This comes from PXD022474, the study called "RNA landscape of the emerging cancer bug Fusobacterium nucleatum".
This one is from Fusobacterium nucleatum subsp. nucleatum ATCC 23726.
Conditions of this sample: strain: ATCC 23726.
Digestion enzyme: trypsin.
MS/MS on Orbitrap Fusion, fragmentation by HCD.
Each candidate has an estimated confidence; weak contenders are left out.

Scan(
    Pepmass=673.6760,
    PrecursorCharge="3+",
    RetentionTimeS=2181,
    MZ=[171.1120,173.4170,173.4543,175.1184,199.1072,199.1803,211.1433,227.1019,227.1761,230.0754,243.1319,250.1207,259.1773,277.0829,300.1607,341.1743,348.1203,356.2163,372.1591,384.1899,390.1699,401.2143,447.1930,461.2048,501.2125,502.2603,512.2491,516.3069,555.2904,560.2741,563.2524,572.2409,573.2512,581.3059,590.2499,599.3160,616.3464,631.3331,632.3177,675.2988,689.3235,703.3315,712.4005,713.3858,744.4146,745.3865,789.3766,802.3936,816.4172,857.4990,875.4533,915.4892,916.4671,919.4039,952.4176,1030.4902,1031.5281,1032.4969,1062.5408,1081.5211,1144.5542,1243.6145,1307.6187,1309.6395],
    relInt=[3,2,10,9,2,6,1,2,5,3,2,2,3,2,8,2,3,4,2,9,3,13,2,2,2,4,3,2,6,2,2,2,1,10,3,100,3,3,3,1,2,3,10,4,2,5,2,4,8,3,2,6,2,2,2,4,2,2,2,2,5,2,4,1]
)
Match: ILELM(+15.99)EAVDNYIPTPER - confident, 99%
Calculated monoisotopic mass: 2018.0030 Da
Explained intensity: 74%
Cleavages seen: 12 of 16
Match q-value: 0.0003
Protein: Elongation factor Tu (tuf, Q8R603)
Location: 189-205
Organism: Fusobacterium nucleatum
Observed mass: 2018.006 Da
Fragment annotation: {"175.1184": "y1", "401.2143": "y3", "502.2603": "y4", "599.3160": "y5", "300.1607": "y5 2+", "712.4005": "y6", "875.4533": "y7", "227.1761": "b2", "356.2163": "b3", "616.3464": "b5", "745.3865": "b6", "816.4172": "b7", "915.4892": "b8", "1144.5542": "b10", "1307.6187": "b11", "384.1899": "y3-NH3", "581.3059": "y5-H2O", "1243.6145": "b11-CH4SO", "199.1803": "a2", "171.1120": "AV internal", "199.1072": "PT internal", "211.1433": "IP internal", "227.1019": "PE internal", "230.0754": "DN internal", "243.1319": "LE internal", "277.0829": "M(+15.99)E internal", "348.1203": "M(+15.99)EA internal", "372.1591": "ELM(+15.99)-H2O internal", "390.1699": "ELM(+15.99) internal", "447.1930": "M(+15.99)EAV internal", "461.2048": "LM(+15.99)EA internal"}